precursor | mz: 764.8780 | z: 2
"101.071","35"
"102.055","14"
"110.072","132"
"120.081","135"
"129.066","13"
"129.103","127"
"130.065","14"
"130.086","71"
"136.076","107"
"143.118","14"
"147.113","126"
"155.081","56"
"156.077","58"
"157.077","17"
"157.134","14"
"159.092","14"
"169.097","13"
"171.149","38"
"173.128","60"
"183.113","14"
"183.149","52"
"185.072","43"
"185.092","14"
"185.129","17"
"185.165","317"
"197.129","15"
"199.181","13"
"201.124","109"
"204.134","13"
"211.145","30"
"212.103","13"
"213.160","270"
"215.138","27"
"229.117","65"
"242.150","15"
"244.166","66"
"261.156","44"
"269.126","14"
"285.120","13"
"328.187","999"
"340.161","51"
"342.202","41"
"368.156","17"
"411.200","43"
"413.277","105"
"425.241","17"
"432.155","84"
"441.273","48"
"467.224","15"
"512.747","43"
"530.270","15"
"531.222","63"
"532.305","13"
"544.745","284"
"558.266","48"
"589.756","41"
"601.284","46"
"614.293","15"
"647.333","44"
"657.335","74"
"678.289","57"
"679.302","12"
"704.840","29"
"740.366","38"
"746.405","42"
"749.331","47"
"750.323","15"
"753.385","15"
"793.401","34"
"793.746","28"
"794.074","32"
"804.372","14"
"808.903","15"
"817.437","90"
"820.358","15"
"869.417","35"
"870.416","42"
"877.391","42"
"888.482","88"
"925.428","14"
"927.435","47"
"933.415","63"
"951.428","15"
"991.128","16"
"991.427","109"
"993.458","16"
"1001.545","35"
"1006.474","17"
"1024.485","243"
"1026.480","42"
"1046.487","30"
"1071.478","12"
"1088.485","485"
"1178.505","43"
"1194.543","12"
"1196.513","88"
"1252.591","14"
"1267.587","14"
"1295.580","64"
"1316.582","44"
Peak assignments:
156.077	y1
285.120	y2
432.155	y3
531.222	y4
678.289	y5
749.331	y6
820.358	y7
877.391	y8
991.427	y10
1088.485	y11
544.745	y11^2+
601.284	y12^2+
1316.582	y13
213.160	b2
328.187	b3
441.273	b4
368.156	y3-CH4SO
467.224	y4-CH4SO
614.293	y5-CH4SO
870.416	y9-CH4SO
927.435	y10-CH4SO
1024.485	y11-CH4SO
512.747	y11-CH4SO^2+
1252.591	y13-CH4SO
185.165	a2
413.277	a4
101.071	int(GA-CO)
129.066	int(GA)
155.081	int(PG)
183.149	int(LP-CO)
201.124	int(ID-CO)
211.145	int(LP)
212.103	int(PGG)
229.117	int(ID)
269.126	int(PGGG)
340.161	int(PGGGA)
342.202	int(IDL)
411.200	int(PGGGAA)
102.055	imm(E)
110.072	imm(H)
120.081	imm(F)
Top candidate: VIDLPGGGAAFVM(ox)EH, probability 0.99
Elemental formula: C68H105N17O21S | Calculated mass: 1527.7392 Da | Matched intensity: 67% | From protein: Fructosamine-3-kinase (FN3K, Q9H479) | Position in protein: 76-90 | Measured neutral mass: 1527.741 Da

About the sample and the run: This sample is of Homo sapiens origin. Sample details: method: Q Exactive, LC-MS/MS. For these spectra the fragmentation method was HCD.